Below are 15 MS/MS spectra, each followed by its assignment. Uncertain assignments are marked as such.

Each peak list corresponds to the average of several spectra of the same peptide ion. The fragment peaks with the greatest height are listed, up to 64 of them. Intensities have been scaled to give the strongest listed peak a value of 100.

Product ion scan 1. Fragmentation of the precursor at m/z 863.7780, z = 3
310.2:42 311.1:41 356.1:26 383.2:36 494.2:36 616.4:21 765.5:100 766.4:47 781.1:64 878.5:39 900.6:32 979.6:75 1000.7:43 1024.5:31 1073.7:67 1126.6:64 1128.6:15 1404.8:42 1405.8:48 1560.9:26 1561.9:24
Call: DTLIEQAEQ(+0.98)GVDYFTIHAGVLLR
Posterior probability: 55%
Could also be: DTLIEQ(+0.98)AEQGVDYFTIHAGVLLR, probability 35%
Localization is not certain.
Identified fragments (best match): 383.2 = y7 2+ or y3-H2O; 765.5 = y7; 766.4 = y7 13C; 781.1 = y14 2+; 878.5 = y8; 979.6 = y9; 1000.7 = y18-H2O 2+; 1126.6 = y10; 1404.8 = y12; 1560.9 = y14; 1561.9 = y14 13C

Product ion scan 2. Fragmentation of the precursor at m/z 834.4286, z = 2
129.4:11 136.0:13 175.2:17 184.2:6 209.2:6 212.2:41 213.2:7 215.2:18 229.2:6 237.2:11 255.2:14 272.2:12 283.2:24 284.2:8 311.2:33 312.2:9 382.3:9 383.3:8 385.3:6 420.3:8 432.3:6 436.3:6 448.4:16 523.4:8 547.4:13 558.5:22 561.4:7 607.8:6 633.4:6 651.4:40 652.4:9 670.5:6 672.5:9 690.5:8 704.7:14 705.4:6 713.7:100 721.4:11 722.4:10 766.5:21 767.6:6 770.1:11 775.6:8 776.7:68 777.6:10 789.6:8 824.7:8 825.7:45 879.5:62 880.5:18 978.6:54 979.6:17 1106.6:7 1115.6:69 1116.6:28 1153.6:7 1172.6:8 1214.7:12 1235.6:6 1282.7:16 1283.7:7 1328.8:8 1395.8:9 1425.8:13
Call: ELPNVHVLDQFSNR
Posterior probability: 99%
Could also be: -
Theoretical neutral mass: 1666.8427 Da
Identified fragments: 175.2 = y1; 215.2 = a2; 272.2 = y2-NH3; 436.3 = b4-H2O; 523.4 = y4; 558.5 = y9 2+; 607.8 = y10 2+; 633.4 = y5-H2O; 651.4 = y5; 652.4 = y5 13C; 672.5 = b6-H2O; 690.5 = b6; 713.7 = y12 2+; 766.5 = y6; 767.6 = y6 13C; 770.1 = y13 2+; 789.6 = b7; 825.7 = precursor-H2O 2+; 879.5 = y7; 880.5 = y7 13C; 978.6 = y8; 979.6 = y8 13C; 1115.6 = y9; 1116.6 = y9 13C; 1214.7 = y10; 1328.8 = y11; 1425.8 = y12

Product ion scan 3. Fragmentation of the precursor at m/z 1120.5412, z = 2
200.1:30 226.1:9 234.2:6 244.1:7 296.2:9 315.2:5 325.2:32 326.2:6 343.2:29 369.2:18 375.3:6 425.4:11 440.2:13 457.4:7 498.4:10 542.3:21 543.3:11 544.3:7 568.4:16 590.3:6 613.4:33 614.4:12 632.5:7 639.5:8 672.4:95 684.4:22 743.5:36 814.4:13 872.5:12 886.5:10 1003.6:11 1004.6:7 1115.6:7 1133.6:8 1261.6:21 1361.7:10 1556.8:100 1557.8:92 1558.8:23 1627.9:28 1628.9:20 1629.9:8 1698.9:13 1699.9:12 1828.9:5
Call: AQAAAEAAPVVEEMEAPAEEVK
Posterior probability: 90%
Could also be: -
Theoretical neutral mass: 2239.0678 Da
Identified fragments: 200.1 = b2; 325.2 = b4-NH3; 375.3 = y3; 542.3 = b6; 613.4 = b7; 614.4 = b7 13C; 672.4 = y6; 684.4 = b8; 743.5 = y7; 814.4 = y15 2+; 872.5 = y8; 1003.6 = y9; 1004.6 = y9 13C; 1115.6 = y10-NH3; 1261.6 = y11; 1556.8 = y14; 1557.8 = y14 13C; 1627.9 = y15; 1628.9 = y15 13C; 1698.9 = y16; 1699.9 = y16 13C

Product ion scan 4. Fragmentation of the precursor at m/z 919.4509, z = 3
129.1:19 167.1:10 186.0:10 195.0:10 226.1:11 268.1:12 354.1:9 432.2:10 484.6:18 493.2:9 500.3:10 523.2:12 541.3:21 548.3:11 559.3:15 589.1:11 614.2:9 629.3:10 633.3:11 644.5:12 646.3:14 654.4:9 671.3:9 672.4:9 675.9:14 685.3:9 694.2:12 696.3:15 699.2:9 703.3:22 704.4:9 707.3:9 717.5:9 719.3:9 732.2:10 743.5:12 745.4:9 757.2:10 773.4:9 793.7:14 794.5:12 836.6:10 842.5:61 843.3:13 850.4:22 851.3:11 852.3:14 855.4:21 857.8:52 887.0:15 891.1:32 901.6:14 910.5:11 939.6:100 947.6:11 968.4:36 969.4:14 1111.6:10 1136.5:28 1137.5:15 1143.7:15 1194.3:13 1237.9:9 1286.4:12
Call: ANPSTSSSM(+15.99)PPPPPQKPAPPAPQMEAK
Posterior probability: 99%
Could also be: -
Theoretical neutral mass: 2755.3309 Da
Identified fragments: 129.1 = y1-H2O; 186.0 = b2; 675.9 = y19 3+; 685.3 = y6-H2O; 703.3 = y6; 704.4 = y6 13C; 732.2 = b8; 745.4 = y14 2+; 842.5 = y16 2+; 850.4 = b17-H2O 2+; 857.8 = y25 3+; 891.1 = y17 2+; 939.6 = y18 2+; 968.4 = y9; 969.4 = y9 13C; 1136.5 = y11; 1137.5 = y11 13C; 1143.7 = y22 2+; 1194.3 = y23 2+; 1237.9 = y24 2+; 1286.4 = y25 2+

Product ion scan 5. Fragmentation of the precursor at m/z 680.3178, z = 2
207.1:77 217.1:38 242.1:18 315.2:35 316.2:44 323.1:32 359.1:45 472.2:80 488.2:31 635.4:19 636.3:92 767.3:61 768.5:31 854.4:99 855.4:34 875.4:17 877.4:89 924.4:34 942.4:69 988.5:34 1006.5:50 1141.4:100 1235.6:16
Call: AFAESSMAM(+15.99)ALSK
Posterior probability: 80%
Could also be: AFAESSM(+15.99)AMALSK, probability 5%
Localization is not certain.
Identified fragments (best match): 488.2 = b5-H2O; 636.3 = y6; 767.3 = y7; 768.5 = y7 13C; 854.4 = y8; 855.4 = y8 13C; 942.4 = b9; 1141.4 = y11

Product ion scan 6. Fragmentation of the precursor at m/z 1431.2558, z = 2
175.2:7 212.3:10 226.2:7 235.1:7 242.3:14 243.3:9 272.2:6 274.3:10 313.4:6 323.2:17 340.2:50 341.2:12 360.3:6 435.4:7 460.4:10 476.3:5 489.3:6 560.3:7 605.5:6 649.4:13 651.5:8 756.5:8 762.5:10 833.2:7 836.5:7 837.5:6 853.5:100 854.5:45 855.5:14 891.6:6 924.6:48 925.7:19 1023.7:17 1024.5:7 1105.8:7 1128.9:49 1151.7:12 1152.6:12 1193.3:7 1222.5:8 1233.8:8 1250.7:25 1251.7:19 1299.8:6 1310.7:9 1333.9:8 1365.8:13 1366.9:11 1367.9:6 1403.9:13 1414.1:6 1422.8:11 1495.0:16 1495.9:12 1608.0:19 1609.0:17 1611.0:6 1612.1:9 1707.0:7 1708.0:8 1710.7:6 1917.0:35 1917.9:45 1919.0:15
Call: AAVAYEPN(+0.98)KPLVIEDVQVAPPQAGEVR
Posterior probability: 65%
Could also be: AAVAYEPNKPLVIEDVQ(+0.98)VAPPQAGEVR, probability 20%; AAVAYEPNKPLVIEDVQVAPPQ(+0.98)AGEVR, probability 15%
Localization is not certain.
Protein: Alcohol dehydrogenase class-3 (FDH, P93629)
Identified fragments (best match): 175.2 = y1; 242.3 = b3; 274.3 = y2; 313.4 = b4; 460.4 = y4; 476.3 = b5; 605.5 = b6; 756.5 = y7; 836.5 = y8-NH3; 853.5 = y8; 854.5 = y8 13C; 924.6 = y9; 925.7 = y9 13C; 1023.7 = y10; 1024.5 = y10 13C; 1128.9 = y21 2+; 1151.7 = y11; 1233.8 = y12-NH3; 1250.7 = y12; 1251.7 = y12 13C; 1310.7 = y24 2+; 1365.8 = y13; 1366.9 = y13 13C; 1367.9 = b13; 1495.0 = y14; 1495.9 = y14 13C; 1608.0 = y15; 1609.0 = y15 13C; 1612.1 = b15; 1707.0 = y16; 1708.0 = y16 13C; 1917.0 = y18; 1917.9 = y18 13C

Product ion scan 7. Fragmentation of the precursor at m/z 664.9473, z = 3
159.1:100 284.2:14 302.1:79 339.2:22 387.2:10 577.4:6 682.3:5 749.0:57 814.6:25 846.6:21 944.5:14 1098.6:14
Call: DADIEM(+15.99)GM(+15.99)HQADASDNLK
Posterior probability: 60%
Could also be: something unlisted, probability 40%
Identified fragments: 159.1 = a2; 284.2 = b3-H2O; 302.1 = b3; 387.2 = a4; 846.6 = y15 2+; 944.5 = y9-NH3; 1098.6 = y10

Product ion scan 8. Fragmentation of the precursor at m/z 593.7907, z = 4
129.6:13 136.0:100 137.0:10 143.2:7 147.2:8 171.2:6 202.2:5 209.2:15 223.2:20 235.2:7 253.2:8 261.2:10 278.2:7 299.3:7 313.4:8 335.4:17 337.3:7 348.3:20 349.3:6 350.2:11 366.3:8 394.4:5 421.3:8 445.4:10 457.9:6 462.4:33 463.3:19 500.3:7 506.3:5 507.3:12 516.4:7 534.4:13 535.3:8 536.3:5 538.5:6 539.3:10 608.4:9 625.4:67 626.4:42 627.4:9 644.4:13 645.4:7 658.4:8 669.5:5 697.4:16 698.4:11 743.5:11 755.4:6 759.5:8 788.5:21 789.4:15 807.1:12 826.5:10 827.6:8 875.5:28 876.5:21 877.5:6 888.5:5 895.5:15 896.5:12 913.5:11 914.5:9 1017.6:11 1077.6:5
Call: AHQAQHSPGMIQETIVHSSGEK
Posterior probability: 99%
Could also be: -
Theoretical neutral mass: 2371.1339 Da
Identified fragments: 147.2 = y1; 209.2 = b2; 337.3 = b3; 457.9 = b9 2+; 507.3 = y5; 644.4 = y6; 645.4 = y6 13C; 743.5 = y7; 1017.6 = a10

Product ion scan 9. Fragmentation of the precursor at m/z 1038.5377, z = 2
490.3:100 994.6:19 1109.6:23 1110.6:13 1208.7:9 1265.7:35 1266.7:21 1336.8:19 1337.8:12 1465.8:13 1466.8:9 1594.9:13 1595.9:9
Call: ALLALEEAGVDYELVPMSR
Posterior probability: 90%
Could also be: -
Theoretical neutral mass: 2075.0609 Da
Protein: Glutathione S-transferase 4 (GST4, P46420)
Identified fragments: 490.3 = y4; 994.6 = y8; 1109.6 = y9; 1110.6 = y9 13C; 1208.7 = y10; 1265.7 = y11; 1266.7 = y11 13C; 1336.8 = y12; 1337.8 = y12 13C; 1465.8 = y13; 1466.8 = y13 13C; 1594.9 = y14; 1595.9 = y14 13C

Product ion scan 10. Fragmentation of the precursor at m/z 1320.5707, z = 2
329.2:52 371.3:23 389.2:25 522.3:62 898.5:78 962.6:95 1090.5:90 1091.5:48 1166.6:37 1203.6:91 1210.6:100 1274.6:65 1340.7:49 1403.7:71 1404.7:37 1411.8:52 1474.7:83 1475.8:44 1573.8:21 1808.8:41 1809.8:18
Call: DGMLAQSEGNYAEALQNYYEAM(+15.99)R
Posterior probability: 90%
Could also be: -
Theoretical neutral mass: 2639.1268 Da
Protein: Photosystem I assembly protein Ycf3 (ycf3, P27324)
Identified fragments: 389.2 = a4; 522.3 = y4; 962.6 = y7; 1090.5 = y8; 1091.5 = y8 13C; 1166.6 = b11; 1203.6 = y9; 1274.6 = y10; 1403.7 = y11; 1404.7 = y11 13C; 1474.7 = y12; 1475.8 = y12 13C; 1808.8 = y15; 1809.8 = y15 13C

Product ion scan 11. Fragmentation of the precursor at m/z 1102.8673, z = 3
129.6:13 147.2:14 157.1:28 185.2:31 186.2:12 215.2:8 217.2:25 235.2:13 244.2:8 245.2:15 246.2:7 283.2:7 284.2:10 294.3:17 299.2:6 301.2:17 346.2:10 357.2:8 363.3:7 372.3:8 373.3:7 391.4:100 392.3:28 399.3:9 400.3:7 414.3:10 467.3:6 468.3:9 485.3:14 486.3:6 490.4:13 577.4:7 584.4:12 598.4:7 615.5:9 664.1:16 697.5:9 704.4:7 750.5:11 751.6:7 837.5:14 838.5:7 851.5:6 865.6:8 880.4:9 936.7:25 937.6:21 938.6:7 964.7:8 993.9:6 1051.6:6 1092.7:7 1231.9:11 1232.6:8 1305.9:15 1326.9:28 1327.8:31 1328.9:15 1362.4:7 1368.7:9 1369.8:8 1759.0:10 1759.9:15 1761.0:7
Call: ALVDGQLFSEEMN(+0.98)ISTEDPHQVDFLVPFK
Posterior probability: 80%
Could also be: ALVDGQLFSEEMNISTEDPHQ(+0.98)VDFLVPFK, probability 20%
Localization is not certain.
Identified fragments (best match): 147.2 = y1; 157.1 = a2; 185.2 = b2; 284.2 = b3; 294.3 = y2; 391.4 = y3; 392.3 = y3 13C; 399.3 = b4; 490.4 = y4; 584.4 = b6; 615.5 = y10 2+; 664.1 = y11 2+; 697.5 = b7; 750.5 = y6; 865.6 = y7; 880.4 = y15 2+; 936.7 = y16 2+; 964.7 = y8; 1092.7 = y9; 1231.9 = y21 2+; 1305.9 = y22 2+; 1326.9 = y11; 1362.4 = y23 2+; 1759.0 = y15

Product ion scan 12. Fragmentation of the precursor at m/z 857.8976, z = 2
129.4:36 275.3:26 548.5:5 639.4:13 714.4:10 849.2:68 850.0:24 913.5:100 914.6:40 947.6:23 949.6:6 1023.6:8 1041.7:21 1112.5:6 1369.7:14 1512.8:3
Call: EEENGDKPAAAAADAAGK
Posterior probability: 90%
Could also be: -
Theoretical neutral mass: 1713.7806 Da
Identified fragments: 129.4 = y1-H2O or y3-H2O 2+; 275.3 = y3; 849.2 = precursor-H2O 2+; 913.5 = y11; 914.6 = y11 13C; 1041.7 = y12; 1112.5 = b11; 1369.7 = b14

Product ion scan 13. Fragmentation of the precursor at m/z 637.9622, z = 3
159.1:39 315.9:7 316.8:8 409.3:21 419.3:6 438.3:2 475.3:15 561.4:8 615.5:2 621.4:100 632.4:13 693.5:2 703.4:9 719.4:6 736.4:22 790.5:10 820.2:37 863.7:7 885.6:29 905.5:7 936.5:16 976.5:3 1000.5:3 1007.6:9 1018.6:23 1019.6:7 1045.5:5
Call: DASPPSHAAAASLDPDFDK
Posterior probability: 90%
Could also be: -
Theoretical neutral mass: 1910.8646 Da
Identified fragments: 159.1 = a2; 409.3 = y3; 621.4 = y5; 632.4 = precursor-H2O 3+; 719.4 = y6-NH3; 736.4 = y6; 820.2 = y16 2+; 863.7 = y17 2+; 905.5 = b10; 936.5 = y8; 976.5 = b11; 1007.6 = y9; 1045.5 = b12-H2O

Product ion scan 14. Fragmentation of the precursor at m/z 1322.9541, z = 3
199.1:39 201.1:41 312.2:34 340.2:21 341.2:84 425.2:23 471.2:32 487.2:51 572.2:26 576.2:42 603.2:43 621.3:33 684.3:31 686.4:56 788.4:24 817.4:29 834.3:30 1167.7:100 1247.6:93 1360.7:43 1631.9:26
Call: EAQEYLDSDQQ(+0.98)EPVPENFPFELIDEEGMSVVILR
Posterior probability: 25%
Could also be: EAQEYLDSDQ(+0.98)QEPVPENFPFELIDEEGMSVVILR, probability 20%; EAQEYLDSDQQEPVPEN(+0.98)FPFELIDEEGMSVVILR, probability 10%; something unlisted, probability 45%
Localization is not certain.
Identified fragments (best match): 201.1 = b2; 312.2 = b3-NH3; 425.2 = b7 2+; 603.2 = b5-H2O; 621.3 = b5; 686.4 = y6; 817.4 = y7 or b14 2+; 1167.7 = y20 2+; 1247.6 = y11; 1360.7 = y12

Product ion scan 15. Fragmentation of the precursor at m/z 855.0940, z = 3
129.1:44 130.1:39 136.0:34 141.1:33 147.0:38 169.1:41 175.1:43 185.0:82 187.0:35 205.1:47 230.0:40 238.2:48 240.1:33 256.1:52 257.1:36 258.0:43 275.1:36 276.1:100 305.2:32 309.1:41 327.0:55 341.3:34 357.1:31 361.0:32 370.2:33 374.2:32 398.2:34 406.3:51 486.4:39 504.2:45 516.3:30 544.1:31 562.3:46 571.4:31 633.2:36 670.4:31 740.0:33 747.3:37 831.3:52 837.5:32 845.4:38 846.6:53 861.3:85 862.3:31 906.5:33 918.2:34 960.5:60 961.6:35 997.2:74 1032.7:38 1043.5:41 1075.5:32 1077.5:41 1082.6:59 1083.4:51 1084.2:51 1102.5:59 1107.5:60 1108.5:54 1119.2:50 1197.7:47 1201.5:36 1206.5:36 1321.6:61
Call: APSAATATGFYSVHVQEQ(+0.98)TELVQK
Posterior probability: 65%
Could also be: APSAATATGFYSVHVQ(+0.98)EQTELVQK, probability 35%
Localization is not certain.
Identified fragments (best match): 136.0 = imm Y; 141.1 = a2; 147.0 = y1; 169.1 = b2; 256.1 = b3; 275.1 = y2; 327.0 = b4; 374.2 = y3; 398.2 = b5; 845.4 = y14 2+; 846.6 = y7; 1119.2 = y20 2+

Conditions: Sample source (organism): Zea mays. Which fragmentation method? HCD. Fragment masses are of low resolution, good to about 0.5 m/z.